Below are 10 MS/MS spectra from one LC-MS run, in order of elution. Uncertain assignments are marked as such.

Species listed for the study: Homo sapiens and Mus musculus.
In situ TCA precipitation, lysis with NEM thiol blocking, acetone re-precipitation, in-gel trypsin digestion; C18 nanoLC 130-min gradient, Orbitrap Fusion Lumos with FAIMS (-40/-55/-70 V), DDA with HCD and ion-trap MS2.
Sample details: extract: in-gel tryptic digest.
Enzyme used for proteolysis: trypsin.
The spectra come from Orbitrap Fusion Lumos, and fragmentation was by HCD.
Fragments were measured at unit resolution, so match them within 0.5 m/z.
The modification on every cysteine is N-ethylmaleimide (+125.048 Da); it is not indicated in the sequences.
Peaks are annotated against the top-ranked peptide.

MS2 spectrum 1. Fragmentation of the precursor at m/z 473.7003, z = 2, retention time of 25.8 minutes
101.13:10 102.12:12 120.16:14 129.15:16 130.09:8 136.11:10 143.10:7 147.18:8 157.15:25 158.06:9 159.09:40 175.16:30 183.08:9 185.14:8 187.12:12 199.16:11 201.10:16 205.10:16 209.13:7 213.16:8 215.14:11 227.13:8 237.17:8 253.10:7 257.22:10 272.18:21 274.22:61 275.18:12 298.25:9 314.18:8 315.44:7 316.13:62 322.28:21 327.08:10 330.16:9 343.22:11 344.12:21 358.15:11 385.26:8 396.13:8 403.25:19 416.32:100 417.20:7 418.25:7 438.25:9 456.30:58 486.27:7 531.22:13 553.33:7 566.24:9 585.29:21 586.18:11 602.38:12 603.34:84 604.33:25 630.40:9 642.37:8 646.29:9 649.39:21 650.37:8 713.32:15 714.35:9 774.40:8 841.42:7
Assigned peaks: 175.16 y1, 274.22 y2, 403.25 y3, 603.34 y5, 416.32 y6^2+, 344.12 b2, 157.15 y1-H2O, 257.22 y2-NH3, 385.26 y3-H2O, 585.29 y5-H2O, 316.13 a2, 586.18 y5-H2O isotope, 604.33 y5 isotope
Match: DCEAEVR
ID confidence: probable
Monoisotopic mass: 945.3862 Da; Mass error: -0.2 ppm; Bonds covered: 5 of 6; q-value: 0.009; Order taken from the database: E3-A4

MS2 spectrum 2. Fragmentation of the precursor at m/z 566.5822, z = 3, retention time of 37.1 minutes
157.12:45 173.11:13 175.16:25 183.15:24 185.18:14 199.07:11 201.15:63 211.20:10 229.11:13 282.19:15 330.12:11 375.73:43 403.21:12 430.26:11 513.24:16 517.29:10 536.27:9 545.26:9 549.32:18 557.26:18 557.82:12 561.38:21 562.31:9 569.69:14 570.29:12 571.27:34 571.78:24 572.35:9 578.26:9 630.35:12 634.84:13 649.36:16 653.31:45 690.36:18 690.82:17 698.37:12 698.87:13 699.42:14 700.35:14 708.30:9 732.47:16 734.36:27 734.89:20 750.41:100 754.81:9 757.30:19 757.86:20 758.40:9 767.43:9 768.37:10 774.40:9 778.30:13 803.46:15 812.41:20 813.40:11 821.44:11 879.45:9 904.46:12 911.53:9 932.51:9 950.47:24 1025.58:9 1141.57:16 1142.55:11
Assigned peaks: nothing assigned
Match: no reliable match

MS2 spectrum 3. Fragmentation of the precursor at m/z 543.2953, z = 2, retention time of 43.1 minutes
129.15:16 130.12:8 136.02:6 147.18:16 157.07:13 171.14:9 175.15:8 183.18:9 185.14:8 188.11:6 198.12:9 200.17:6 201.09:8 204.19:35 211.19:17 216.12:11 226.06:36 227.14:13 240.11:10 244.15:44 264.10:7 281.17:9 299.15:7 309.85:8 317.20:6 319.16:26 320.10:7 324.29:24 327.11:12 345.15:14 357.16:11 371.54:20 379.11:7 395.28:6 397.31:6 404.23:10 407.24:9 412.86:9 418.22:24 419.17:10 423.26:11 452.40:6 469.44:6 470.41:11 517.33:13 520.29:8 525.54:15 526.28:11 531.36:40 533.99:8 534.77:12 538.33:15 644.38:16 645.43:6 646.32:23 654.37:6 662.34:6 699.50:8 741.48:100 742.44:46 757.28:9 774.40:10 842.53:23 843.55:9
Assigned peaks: 147.18 y1, 244.15 y2, 357.16 y3, 531.36 y5, 644.38 y6, 741.48 y7, 216.12 b2, 345.15 b3, 842.53 b8, 129.15 y1-H2O, 226.06 y2-H2O, 198.12 b2-H2O, 327.11 b3-H2O, 538.33 b5-NH3, 188.11 a2, 317.20 a3, 645.43 y6 isotope, 742.44 y7 isotope, 843.55 b8 isotope
Match: NTEPISSIPK
ID confidence: secure
Monoisotopic mass: 1084.5764 Da; Mass error: -0.4 ppm; Bonds covered: 7 of 9; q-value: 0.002; Order taken from the database: N1-T2

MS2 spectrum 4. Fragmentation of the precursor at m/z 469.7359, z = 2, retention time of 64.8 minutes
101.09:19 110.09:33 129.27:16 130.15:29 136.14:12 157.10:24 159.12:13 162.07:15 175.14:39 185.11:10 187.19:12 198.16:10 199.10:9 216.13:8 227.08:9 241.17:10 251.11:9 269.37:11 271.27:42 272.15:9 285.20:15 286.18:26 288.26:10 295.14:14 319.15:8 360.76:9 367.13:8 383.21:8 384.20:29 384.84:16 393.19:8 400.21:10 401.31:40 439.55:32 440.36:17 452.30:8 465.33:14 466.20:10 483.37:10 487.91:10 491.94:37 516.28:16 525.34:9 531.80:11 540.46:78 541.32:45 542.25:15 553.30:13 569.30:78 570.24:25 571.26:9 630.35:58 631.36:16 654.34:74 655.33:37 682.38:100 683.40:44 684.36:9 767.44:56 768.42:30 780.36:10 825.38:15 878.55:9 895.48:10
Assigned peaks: nothing assigned
Match: unknown

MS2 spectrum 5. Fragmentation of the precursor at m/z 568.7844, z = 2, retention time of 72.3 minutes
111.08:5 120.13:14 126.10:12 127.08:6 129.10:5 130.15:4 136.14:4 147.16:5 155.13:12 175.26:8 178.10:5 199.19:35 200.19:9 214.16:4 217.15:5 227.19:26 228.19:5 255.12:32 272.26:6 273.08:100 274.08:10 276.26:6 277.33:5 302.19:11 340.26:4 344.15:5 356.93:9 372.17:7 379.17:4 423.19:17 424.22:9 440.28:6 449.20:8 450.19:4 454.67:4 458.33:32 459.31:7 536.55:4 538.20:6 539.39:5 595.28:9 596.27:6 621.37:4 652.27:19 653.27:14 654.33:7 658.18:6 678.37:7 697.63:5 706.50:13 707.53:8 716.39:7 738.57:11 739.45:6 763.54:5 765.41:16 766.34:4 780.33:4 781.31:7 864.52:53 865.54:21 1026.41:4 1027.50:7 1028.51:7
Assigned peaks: nothing assigned
Match: none found

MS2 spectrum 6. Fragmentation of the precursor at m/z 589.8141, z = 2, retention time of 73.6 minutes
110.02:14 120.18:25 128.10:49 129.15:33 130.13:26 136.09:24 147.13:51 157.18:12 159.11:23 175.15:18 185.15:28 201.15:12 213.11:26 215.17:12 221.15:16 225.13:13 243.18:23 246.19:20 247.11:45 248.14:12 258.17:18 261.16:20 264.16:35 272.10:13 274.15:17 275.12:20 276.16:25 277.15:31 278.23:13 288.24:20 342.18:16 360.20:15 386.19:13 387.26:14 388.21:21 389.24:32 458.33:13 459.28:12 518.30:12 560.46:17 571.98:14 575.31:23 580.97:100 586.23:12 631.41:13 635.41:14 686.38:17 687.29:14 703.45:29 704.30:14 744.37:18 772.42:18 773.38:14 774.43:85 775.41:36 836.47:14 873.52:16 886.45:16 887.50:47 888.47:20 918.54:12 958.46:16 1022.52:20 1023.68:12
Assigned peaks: 147.13 y1, 276.16 y2, 389.24 y3, 575.31 y4, 288.24 y4^2+, 703.45 y5, 774.43 y6, 887.50 y7, 258.17 y2-H2O, 686.38 y5-NH3, 274.15 b2-H2O, 275.12 b2-NH3, 387.26 b3-H2O, 388.21 b3-NH3, 458.33 b4-H2O, 586.23 b5-H2O, 772.42 b6-H2O, 886.45 b7-NH3, 264.16 a2, 580.97 precursor-H2O^2+, 136.09 Imm-Y, 159.11 Imm-W, 704.30 y5 isotope, 775.41 y6 isotope, 888.47 y7 isotope
Match: QYLAQWLEK
ID confidence: secure
Monoisotopic mass: 1177.6132 Da; Mass error: +0.4 ppm; Bonds covered: 7 of 8; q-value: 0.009; Order taken from the database: Q1-Y2

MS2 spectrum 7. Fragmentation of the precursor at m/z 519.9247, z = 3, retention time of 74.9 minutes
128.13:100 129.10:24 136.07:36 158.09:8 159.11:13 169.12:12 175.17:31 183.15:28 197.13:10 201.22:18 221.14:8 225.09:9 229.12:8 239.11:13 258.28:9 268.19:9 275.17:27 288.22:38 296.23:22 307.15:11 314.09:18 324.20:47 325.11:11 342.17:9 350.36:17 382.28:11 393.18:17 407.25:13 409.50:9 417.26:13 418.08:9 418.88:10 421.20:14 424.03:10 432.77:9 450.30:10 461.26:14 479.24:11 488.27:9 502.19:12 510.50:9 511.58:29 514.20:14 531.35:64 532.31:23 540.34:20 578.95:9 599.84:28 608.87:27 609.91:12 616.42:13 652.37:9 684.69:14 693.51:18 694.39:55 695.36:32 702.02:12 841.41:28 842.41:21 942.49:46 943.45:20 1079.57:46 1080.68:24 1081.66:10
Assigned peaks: nothing assigned
Match: not identified

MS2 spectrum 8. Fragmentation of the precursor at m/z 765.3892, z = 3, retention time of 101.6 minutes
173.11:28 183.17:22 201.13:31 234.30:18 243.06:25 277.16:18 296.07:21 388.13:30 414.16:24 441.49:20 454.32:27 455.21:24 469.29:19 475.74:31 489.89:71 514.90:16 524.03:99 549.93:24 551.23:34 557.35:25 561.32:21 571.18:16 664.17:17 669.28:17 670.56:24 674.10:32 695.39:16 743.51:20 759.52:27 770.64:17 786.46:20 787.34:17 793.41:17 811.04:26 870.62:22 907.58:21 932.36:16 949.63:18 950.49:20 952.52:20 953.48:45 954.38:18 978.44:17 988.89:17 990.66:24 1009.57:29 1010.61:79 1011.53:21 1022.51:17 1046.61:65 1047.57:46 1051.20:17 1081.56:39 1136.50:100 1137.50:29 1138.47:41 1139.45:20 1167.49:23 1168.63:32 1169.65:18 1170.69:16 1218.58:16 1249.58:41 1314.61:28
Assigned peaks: nothing assigned
Match: no reliable match

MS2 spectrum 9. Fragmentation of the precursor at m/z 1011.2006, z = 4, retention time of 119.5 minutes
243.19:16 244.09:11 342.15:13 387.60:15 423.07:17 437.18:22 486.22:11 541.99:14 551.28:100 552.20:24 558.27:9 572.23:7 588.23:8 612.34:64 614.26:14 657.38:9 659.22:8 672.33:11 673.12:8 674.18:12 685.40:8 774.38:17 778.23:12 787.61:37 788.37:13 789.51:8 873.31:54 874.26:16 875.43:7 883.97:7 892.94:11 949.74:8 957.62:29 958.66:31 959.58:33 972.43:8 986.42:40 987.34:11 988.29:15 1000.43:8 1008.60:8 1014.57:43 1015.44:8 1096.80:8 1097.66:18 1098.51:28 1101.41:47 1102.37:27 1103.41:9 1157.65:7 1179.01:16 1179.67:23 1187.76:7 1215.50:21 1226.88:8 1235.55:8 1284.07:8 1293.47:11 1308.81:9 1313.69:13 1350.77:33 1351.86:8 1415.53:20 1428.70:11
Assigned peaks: nothing assigned
Match: no peptide assigned

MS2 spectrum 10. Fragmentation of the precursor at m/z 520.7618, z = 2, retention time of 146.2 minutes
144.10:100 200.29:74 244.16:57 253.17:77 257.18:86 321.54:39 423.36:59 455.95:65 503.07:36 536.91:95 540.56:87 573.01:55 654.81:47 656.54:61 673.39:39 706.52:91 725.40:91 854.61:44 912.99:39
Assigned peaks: nothing assigned
Match: none found